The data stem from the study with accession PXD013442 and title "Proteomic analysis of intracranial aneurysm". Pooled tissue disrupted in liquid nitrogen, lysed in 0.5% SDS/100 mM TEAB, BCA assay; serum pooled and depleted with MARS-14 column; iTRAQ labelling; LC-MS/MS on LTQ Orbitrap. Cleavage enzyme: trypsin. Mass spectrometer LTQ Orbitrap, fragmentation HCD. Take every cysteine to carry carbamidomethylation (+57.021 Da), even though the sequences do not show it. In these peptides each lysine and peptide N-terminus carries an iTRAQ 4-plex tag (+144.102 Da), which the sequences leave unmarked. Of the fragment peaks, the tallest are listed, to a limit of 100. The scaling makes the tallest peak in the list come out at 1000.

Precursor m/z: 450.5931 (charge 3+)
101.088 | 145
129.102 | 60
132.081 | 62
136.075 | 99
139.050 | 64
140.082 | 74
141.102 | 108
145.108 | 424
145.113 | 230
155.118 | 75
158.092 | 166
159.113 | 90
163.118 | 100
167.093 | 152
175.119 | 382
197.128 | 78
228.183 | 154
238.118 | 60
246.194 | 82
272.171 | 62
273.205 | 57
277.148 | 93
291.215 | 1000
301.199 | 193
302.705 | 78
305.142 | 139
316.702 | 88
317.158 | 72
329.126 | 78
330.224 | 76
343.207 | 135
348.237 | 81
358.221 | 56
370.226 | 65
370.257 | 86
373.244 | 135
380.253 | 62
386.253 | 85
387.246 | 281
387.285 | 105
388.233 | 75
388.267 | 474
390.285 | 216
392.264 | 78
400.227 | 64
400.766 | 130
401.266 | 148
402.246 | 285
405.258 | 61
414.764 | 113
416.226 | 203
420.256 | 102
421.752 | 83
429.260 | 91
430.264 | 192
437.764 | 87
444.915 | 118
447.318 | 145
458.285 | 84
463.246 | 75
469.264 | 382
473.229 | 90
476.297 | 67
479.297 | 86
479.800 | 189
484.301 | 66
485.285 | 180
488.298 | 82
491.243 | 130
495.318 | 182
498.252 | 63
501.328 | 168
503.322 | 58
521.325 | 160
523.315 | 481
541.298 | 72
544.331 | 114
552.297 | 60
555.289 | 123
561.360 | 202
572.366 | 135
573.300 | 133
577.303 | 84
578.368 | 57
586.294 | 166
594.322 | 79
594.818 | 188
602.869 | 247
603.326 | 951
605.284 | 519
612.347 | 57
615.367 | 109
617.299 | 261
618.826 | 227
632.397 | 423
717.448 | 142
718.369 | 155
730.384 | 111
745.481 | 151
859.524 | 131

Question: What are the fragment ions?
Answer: 145.11 tag ion | 158.09 y1-NH3 | 175.12 y1 | 277.15 a1 | 305.14 b1 | 316.70 y4++ | 373.24 y5++ | 421.75 y6-NH3++ | 430.26 y6++ | 444.92 prec-NH3+++ | 447.32 y2 | 458.29 int. ANK | 463.25 a3 | 473.23 b3-H2O | 479.80 y7++ | 491.24 b3 | 523.32 y8++ | 544.33 y3-NH3 | 561.36 y3 | 605.28 b4 | 615.37 y4-NH3 | 632.40 y4 | 718.37 b5 | 745.48 y5 | 859.52 y6

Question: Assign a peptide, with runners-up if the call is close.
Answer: CSVNLANKR
Conf.: good, 90%

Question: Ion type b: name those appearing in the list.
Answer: b1, b3, b4 and b5.

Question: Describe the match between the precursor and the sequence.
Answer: Theoretical m/z = 450.5902, thus error = +6.3 ppm.

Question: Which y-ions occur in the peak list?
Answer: y1, y2, y3, y4, y5, y6, y7 and y8.

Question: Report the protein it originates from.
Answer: Isoform 1 of Four and a half LIM domains protein 1 (FHL1, Q13642-1), residues 255 to 263; the same sequence is also encoded elsewhere (other genes: 2).